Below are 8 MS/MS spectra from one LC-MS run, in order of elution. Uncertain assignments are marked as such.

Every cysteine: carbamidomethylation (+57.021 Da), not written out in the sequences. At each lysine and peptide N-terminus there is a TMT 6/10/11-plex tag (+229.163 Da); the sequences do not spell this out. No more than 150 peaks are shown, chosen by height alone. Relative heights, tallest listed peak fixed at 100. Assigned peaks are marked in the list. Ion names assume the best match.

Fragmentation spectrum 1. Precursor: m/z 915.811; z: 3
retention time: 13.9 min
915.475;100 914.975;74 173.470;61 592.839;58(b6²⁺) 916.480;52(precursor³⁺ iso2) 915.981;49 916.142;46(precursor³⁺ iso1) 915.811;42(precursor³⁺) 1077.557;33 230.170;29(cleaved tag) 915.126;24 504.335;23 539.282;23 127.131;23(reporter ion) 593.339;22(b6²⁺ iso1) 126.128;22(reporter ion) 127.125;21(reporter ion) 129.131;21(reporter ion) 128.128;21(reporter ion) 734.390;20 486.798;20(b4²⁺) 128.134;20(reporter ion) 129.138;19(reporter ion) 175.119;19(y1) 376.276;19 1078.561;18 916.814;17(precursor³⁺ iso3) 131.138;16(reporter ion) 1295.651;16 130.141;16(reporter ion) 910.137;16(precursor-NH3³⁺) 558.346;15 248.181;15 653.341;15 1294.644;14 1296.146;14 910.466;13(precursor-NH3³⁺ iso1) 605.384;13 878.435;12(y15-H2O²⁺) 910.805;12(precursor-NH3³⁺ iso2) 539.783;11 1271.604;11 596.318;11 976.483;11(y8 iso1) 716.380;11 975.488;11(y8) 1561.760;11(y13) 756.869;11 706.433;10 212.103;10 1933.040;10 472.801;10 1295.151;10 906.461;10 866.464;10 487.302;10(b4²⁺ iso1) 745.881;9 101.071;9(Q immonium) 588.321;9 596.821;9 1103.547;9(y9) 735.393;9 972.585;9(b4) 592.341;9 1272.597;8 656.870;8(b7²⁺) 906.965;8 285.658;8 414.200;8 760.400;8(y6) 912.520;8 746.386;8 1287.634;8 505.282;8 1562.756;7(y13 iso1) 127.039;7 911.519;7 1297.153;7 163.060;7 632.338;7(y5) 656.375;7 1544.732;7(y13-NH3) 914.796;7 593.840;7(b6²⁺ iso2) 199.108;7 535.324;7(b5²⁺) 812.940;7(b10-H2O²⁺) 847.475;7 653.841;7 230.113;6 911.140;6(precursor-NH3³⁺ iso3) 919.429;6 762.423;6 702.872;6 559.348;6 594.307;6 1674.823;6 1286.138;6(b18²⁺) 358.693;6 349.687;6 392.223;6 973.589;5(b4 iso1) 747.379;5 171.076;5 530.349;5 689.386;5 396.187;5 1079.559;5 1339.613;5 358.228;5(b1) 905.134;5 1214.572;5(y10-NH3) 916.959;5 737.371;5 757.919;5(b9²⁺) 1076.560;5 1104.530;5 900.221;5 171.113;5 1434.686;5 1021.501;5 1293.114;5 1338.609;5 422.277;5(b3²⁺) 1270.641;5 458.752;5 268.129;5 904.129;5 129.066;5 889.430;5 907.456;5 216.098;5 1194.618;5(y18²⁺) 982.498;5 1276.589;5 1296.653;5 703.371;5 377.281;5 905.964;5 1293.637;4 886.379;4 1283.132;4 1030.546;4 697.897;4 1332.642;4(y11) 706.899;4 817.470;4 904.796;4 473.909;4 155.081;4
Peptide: QKQEPN[+0.9840]QTTQQSQQTLQDR - 0.65 / QKQEPNQTTQQSQQTLQDR via the M+1 peak - 0.15 / QKQEPNQTTQQSQ[+0.9840]QTLQDR - 0.05

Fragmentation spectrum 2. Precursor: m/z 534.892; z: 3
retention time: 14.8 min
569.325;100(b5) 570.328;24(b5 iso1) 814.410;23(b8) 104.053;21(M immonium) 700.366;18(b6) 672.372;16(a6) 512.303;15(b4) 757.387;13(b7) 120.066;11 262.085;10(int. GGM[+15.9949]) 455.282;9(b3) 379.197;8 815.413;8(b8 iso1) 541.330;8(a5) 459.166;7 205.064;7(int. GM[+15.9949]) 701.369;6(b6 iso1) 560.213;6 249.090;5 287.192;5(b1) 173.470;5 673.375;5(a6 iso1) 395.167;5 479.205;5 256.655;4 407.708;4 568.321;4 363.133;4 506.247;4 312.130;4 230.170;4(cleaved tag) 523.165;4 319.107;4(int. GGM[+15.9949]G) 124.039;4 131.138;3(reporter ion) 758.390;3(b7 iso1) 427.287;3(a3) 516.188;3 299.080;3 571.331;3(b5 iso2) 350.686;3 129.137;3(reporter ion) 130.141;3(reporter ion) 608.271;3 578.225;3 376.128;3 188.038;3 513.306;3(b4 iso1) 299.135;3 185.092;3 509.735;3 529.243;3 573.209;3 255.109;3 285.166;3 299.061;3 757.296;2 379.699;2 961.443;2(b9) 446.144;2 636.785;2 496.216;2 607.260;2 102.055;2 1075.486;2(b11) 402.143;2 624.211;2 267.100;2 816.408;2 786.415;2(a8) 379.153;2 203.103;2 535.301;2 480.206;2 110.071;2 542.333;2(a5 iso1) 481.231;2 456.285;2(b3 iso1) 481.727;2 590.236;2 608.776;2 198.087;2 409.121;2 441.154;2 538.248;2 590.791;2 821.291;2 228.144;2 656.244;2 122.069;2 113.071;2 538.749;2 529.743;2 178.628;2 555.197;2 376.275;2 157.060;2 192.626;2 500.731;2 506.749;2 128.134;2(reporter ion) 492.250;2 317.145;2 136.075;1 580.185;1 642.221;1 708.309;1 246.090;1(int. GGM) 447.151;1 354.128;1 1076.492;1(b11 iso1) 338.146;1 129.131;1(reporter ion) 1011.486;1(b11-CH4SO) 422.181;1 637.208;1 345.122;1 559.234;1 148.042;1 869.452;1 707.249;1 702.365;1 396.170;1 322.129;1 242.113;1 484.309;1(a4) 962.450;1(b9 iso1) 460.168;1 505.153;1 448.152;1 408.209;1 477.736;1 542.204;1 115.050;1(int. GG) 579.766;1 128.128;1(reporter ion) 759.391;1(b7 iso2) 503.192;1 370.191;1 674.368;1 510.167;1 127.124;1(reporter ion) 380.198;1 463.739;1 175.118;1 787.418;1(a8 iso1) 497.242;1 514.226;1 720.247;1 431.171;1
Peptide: GPAGGMGGM[+15.9949]GGMGGMM via the M+2 peak - 0.99
Calculated mass: 1599.6539 Da; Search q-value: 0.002

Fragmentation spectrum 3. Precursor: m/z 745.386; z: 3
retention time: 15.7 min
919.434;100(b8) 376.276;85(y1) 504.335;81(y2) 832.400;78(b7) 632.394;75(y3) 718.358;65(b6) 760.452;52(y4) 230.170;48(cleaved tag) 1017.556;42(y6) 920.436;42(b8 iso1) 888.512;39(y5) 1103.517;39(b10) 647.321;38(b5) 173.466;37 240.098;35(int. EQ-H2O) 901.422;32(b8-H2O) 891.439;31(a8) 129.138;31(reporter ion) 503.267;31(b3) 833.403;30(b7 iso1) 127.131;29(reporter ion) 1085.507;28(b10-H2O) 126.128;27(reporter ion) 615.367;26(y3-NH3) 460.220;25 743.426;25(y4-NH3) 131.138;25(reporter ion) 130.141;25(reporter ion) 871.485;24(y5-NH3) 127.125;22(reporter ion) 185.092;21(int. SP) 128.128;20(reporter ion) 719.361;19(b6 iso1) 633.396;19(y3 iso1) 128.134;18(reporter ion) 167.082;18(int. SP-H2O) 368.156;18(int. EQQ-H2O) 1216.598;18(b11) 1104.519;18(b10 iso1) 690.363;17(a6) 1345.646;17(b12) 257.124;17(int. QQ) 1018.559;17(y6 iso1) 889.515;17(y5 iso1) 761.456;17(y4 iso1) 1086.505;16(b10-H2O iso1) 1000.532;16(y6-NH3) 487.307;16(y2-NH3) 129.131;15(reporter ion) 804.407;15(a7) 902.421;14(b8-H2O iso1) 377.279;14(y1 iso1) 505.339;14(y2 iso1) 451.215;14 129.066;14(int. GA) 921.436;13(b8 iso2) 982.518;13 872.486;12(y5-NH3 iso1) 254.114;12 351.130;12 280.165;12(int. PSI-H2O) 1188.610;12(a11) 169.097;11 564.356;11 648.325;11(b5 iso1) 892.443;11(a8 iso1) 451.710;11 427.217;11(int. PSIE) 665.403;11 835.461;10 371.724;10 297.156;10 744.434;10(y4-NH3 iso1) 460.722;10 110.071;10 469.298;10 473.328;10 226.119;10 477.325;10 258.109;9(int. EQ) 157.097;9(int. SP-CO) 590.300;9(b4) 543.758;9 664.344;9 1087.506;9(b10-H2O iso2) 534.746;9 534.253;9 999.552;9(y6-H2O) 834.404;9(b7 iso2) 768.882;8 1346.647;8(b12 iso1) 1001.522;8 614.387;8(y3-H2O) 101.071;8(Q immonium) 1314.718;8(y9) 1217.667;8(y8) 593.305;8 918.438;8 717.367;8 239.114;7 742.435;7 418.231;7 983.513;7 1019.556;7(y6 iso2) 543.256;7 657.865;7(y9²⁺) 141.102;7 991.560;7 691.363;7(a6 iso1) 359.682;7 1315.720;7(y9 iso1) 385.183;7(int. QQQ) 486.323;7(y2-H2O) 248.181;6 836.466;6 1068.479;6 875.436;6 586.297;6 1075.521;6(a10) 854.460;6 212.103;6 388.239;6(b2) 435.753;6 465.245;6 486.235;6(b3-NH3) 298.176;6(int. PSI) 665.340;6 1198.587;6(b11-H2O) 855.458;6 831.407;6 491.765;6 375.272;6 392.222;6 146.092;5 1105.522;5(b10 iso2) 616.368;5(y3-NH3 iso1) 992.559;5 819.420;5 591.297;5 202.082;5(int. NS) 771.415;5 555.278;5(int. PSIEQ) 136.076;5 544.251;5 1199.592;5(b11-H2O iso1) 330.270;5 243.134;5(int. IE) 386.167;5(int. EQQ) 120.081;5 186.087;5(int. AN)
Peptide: GTN[+0.9840]SGANSPSIEQQQQK via the M+1 peak - 0.90
Calculated mass: 2232.1388 Da

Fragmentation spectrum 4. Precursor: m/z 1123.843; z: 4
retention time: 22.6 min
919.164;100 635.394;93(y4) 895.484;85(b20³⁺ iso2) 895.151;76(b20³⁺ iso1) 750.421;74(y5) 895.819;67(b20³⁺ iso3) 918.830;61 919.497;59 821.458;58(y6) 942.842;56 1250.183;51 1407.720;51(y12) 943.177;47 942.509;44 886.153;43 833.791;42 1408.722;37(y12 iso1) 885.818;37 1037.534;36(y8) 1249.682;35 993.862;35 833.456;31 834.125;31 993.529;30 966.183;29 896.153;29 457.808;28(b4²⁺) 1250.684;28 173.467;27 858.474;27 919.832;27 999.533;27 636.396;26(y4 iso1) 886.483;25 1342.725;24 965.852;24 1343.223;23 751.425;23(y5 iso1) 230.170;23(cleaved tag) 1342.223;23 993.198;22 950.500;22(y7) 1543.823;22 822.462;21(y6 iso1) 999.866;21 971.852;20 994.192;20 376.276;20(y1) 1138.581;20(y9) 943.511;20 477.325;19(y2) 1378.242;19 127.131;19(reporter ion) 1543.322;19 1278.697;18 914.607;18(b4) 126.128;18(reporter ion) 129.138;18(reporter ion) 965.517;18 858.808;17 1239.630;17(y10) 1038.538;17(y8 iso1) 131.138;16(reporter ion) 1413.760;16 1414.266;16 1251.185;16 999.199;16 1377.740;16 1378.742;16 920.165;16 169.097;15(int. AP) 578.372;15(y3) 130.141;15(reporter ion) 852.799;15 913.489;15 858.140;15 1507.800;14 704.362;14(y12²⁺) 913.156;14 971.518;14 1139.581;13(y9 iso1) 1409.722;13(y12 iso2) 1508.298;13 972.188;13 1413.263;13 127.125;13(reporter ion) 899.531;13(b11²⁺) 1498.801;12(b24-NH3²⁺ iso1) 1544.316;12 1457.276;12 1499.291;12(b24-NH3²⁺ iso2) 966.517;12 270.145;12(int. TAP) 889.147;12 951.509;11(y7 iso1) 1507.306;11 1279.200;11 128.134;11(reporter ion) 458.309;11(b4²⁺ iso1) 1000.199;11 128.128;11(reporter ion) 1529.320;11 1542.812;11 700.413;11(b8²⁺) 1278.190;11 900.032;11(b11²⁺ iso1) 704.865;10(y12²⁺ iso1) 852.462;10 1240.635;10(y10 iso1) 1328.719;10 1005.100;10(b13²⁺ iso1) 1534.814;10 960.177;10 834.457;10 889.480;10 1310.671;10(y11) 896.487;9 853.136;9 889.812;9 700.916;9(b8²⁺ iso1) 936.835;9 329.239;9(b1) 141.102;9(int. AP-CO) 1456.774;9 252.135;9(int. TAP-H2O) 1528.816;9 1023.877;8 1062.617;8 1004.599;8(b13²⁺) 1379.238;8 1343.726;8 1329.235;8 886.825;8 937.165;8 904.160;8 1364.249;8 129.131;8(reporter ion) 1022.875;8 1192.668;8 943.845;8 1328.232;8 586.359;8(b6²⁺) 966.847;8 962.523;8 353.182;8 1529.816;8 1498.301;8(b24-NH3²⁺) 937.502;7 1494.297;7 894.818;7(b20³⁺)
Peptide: VIKDQEVEIREPINSSSNGQAASTAPATTSEAN[+0.9840]GTTK via the M+2 peak - 0.90
Calculated mass: 4489.3392 Da

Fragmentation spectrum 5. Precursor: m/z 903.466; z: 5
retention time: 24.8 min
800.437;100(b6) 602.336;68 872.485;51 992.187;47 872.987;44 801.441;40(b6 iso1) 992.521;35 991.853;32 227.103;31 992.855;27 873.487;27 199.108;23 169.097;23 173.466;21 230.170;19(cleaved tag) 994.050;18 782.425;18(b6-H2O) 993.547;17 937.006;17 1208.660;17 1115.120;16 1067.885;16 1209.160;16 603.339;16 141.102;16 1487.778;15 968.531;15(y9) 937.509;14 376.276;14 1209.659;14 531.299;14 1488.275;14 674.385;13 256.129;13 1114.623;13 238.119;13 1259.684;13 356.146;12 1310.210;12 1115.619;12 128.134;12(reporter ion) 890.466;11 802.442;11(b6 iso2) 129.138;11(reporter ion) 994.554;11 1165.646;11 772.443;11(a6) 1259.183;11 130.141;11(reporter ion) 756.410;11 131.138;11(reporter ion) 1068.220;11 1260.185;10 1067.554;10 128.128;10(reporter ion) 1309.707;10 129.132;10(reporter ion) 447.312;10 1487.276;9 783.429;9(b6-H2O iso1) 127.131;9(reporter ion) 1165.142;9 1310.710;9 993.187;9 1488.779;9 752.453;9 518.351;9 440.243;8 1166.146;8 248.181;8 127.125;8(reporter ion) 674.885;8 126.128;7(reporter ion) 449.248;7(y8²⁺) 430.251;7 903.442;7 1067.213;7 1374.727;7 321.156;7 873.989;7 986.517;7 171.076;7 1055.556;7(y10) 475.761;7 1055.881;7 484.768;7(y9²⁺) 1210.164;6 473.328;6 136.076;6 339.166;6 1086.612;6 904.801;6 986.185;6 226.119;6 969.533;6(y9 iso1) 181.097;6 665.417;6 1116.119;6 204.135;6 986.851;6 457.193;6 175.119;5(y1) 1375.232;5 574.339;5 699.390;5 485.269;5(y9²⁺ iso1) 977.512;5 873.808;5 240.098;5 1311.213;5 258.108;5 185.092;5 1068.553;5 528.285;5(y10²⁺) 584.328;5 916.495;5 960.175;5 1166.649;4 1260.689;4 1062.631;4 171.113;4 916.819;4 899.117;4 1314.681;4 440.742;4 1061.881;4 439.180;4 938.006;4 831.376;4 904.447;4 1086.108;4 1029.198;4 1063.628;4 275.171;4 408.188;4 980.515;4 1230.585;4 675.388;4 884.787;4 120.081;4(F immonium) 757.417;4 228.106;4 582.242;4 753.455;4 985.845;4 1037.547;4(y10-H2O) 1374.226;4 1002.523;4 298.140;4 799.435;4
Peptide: AGAEQ[+0.9840]LPDLDVADIFEKVM[+15.9949]SQSQEAPAAASAAAQQQPVR - 0.20 / LCGVPIEEM[+15.9949]GIMHLEGWGAGDGHLLRPDELIPLEAMRR - 0.05 / anything else - 0.75

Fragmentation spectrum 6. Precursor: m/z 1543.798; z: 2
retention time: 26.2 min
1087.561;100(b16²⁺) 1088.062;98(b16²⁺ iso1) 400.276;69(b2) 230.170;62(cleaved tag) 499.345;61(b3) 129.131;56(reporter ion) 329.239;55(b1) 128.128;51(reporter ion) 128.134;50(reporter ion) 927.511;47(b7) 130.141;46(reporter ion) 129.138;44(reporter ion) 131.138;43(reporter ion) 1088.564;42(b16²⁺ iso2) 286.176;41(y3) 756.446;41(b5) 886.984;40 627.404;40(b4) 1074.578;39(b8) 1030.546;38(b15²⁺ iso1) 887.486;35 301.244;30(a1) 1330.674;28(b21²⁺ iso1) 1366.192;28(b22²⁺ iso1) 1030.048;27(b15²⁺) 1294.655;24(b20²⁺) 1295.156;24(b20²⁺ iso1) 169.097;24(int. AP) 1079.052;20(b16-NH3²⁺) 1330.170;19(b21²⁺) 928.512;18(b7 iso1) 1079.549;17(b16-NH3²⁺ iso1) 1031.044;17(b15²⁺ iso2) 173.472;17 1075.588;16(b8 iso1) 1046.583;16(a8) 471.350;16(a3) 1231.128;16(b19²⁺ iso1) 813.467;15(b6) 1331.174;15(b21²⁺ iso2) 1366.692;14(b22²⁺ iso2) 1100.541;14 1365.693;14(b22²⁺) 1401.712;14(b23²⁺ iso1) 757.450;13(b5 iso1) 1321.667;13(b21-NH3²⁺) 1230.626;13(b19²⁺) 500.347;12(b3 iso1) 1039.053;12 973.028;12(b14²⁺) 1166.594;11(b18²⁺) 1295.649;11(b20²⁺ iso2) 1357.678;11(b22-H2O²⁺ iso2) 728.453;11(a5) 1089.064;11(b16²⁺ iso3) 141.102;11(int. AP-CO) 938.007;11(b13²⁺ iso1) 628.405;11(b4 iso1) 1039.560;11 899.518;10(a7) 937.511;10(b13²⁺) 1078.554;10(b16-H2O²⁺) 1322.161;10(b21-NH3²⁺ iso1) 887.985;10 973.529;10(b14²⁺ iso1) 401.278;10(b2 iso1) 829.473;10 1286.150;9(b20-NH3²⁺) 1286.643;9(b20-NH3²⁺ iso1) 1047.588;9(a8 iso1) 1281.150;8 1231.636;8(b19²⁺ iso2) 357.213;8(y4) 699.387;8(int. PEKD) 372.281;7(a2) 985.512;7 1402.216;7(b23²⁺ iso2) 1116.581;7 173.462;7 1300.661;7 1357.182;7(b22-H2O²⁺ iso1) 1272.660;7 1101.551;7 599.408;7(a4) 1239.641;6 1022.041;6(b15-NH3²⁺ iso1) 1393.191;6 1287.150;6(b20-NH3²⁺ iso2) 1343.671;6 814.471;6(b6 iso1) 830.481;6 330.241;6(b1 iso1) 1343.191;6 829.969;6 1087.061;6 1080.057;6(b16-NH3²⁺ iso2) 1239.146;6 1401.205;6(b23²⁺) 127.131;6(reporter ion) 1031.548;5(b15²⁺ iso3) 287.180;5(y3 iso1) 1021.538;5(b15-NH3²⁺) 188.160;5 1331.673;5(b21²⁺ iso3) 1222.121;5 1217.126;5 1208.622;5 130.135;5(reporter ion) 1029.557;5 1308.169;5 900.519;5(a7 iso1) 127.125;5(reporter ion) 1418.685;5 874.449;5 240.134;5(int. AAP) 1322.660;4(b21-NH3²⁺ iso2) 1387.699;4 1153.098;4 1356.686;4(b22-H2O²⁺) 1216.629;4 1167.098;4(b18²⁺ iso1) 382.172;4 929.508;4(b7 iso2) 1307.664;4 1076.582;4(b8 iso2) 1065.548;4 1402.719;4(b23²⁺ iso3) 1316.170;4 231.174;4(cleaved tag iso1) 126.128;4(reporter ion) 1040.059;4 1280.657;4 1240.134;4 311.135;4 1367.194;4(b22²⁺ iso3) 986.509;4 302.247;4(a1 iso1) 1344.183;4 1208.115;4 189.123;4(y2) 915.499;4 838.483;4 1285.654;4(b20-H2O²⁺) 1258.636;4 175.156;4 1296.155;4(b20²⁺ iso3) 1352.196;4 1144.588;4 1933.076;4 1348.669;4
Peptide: VAVQEGNFPEKDTANN[+0.9840]GTQQAAAPAV - 0.95
Calculated mass: 3085.5722 Da

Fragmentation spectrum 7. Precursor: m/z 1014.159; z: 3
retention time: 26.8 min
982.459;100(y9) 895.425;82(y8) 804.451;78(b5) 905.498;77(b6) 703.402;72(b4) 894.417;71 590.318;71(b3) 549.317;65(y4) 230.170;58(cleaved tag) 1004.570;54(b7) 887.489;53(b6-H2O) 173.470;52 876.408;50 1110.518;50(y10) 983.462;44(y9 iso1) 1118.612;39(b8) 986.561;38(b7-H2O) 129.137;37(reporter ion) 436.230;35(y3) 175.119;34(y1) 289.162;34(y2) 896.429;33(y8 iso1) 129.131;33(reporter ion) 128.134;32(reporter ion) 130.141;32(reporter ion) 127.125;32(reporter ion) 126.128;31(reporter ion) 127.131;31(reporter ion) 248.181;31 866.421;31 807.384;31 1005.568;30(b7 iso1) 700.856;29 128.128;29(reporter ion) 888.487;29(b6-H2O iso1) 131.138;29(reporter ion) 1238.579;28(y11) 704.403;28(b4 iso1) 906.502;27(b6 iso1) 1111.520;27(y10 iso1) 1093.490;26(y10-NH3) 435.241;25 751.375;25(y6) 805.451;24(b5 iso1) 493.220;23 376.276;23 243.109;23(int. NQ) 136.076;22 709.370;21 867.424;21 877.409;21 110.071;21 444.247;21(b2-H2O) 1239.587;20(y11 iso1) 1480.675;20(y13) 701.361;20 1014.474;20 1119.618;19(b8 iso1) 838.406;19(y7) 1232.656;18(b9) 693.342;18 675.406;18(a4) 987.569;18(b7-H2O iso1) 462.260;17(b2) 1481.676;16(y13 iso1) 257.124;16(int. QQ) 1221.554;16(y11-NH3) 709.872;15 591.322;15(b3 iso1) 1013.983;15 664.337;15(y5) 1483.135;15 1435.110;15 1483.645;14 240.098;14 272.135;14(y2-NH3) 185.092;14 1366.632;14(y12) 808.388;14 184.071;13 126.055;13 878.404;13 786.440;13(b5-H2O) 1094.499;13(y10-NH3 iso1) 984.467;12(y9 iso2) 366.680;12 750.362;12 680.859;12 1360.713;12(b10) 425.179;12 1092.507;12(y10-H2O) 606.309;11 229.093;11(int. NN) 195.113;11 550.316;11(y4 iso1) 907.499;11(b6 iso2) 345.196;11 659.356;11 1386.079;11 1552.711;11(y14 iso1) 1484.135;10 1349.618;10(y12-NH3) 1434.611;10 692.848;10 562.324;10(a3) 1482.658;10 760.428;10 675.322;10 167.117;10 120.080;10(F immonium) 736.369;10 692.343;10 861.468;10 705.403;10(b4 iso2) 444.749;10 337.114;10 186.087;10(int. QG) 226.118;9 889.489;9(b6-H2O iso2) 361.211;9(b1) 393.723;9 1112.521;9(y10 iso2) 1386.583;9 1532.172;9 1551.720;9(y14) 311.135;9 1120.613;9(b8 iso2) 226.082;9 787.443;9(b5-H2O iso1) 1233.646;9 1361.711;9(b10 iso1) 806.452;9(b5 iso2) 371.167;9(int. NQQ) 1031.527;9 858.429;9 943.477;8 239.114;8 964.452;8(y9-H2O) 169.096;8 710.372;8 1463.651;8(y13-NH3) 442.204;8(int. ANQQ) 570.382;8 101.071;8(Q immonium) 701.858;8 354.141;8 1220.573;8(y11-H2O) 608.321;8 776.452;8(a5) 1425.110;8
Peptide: MTQLTTVNNQGAANQQQSGSSDLFNR via the M+1 peak - 0.95
Calculated mass: 3038.4679 Da; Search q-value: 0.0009

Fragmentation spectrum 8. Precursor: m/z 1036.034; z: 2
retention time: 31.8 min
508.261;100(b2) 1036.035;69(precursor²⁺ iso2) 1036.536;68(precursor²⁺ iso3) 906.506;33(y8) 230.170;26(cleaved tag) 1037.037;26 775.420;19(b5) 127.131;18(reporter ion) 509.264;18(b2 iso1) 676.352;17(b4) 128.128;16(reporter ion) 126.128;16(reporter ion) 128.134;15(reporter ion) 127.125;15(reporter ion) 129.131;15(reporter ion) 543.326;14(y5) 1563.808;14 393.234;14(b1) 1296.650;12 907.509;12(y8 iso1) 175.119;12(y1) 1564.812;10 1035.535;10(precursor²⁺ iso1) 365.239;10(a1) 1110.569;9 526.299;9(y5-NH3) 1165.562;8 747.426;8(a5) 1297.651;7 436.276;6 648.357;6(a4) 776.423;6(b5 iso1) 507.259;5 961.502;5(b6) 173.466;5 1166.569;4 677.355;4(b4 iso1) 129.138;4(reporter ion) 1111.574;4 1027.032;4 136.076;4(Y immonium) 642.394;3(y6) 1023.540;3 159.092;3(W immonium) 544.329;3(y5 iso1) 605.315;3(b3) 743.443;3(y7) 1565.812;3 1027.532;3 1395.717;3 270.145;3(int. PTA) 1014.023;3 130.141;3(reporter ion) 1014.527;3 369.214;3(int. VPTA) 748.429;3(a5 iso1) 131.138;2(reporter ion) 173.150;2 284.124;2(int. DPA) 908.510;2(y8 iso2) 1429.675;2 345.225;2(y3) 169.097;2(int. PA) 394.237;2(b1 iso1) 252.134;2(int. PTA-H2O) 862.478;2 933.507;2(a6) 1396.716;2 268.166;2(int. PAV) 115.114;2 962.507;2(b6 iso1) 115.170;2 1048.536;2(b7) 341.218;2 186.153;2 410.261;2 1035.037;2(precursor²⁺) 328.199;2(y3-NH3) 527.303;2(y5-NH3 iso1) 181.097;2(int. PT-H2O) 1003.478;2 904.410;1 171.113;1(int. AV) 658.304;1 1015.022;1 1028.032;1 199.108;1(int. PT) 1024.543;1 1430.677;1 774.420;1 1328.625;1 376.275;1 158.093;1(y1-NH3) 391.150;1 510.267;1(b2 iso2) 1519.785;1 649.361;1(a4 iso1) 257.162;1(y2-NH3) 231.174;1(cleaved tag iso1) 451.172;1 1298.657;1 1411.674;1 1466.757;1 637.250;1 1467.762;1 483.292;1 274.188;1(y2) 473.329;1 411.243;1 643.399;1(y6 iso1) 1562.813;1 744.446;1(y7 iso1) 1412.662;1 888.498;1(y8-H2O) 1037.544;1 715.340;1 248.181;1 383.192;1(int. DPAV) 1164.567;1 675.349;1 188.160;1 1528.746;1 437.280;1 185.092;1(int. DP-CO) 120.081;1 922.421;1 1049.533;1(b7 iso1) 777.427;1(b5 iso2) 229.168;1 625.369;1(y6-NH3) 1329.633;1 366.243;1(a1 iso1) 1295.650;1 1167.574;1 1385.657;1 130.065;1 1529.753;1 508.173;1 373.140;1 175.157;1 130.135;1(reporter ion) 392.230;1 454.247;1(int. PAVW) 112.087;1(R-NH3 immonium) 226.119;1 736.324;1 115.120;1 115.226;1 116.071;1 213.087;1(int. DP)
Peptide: YDPAVWSN[+0.9840]YTVPTAVR via the M+2 peak - 0.85 / anything else - 0.15
Calculated mass: 2068.0468 Da

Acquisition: The biological source of the sample is Thermochaetoides thermophila. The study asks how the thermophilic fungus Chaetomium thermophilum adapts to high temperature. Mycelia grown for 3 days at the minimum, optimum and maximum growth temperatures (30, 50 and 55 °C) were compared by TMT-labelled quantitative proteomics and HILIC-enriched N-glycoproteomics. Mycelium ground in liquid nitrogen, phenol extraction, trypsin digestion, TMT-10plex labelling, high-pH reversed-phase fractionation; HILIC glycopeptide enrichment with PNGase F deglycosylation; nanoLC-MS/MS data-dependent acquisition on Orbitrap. The sample: strain: CGMCC 3.17990; material: mycelium; medium: CCM medium; time: 3 days growth; temperature: 30, 50 and 55 °C mixed in one TMT set; fraction: 3. Protein cleavage by trypsin. Instrument: Q Exactive Plus; fragmentation: HCD.